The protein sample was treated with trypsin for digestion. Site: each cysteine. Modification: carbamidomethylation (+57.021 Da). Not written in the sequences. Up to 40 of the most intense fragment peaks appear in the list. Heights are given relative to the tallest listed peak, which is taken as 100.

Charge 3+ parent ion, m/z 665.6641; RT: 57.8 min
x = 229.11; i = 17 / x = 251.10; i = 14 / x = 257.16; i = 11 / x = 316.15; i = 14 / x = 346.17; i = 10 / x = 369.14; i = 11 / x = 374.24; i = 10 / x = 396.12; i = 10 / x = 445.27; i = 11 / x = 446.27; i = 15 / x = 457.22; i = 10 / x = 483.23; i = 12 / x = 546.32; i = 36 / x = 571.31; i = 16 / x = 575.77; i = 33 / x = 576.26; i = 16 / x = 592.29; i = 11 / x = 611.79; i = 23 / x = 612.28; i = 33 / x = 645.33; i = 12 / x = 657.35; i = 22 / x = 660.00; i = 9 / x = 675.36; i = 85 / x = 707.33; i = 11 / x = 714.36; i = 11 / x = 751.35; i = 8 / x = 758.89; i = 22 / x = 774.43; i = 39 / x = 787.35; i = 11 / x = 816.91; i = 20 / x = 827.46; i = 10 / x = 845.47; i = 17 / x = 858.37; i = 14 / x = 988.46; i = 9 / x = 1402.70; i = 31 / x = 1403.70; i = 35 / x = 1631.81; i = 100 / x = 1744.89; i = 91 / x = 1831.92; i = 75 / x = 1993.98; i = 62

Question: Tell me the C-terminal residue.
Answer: Lysine, written K.

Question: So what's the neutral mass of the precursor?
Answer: With 1.00728 as the proton mass, (m/z − 1.00728) × 3 = 1993.970 Da.

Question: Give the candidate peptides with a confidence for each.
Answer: YSLDLDKEADAVETAVQK [firm]

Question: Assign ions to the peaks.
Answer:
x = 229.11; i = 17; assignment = n/a / x = 251.10; i = 14; assignment = b2 / x = 257.16; i = 11; assignment = y2-H2O / x = 316.15; i = 14; assignment = internal SLD / x = 346.17; i = 10; assignment = b3-H2O / x = 369.14; i = 11; assignment = n/a / x = 374.24; i = 10; assignment = y3 / x = 396.12; i = 10; assignment = n/a / x = 445.27; i = 11; assignment = y4 / x = 446.27; i = 15; assignment = n/a / x = 457.22; i = 10; assignment = n/a / x = 483.23; i = 12; assignment = n/a / x = 546.32; i = 36; assignment = y5 / x = 571.31; i = 16; assignment = n/a / x = 575.77; i = 33; assignment = b10^2 / x = 576.26; i = 16; assignment = n/a / x = 592.29; i = 11; assignment = b5 / x = 611.79; i = 23; assignment = n/a / x = 612.28; i = 33; assignment = n/a / x = 645.33; i = 12; assignment = n/a / x = 657.35; i = 22; assignment = y6-H2O / x = 660.00; i = 9; assignment = n/a / x = 675.36; i = 85; assignment = y6 / x = 707.33; i = 11; assignment = b6 / x = 714.36; i = 11; assignment = n/a / x = 751.35; i = 8; assignment = n/a / x = 758.89; i = 22; assignment = y14^2 / x = 774.43; i = 39; assignment = y7 / x = 787.35; i = 11; assignment = n/a / x = 816.91; i = 20; assignment = n/a / x = 827.46; i = 10; assignment = y8-H2O / x = 845.47; i = 17; assignment = y8 / x = 858.37; i = 14; assignment = n/a / x = 988.46; i = 9; assignment = n/a / x = 1402.70; i = 31; assignment = n/a / x = 1403.70; i = 35; assignment = y13 / x = 1631.81; i = 100; assignment = y15 / x = 1744.89; i = 91; assignment = y16 / x = 1831.92; i = 75; assignment = y17 / x = 1993.98; i = 62; assignment = n/a

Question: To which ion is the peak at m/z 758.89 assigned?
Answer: The ion at m/z 758.89 is y14^2, corresponding to the last 14 residues (LDKEADAVETAVQK), charge 2+.

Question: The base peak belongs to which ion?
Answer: m/z 1631.81: y15, the last 15 residues (DLDKEADAVETAVQK), charge 1+.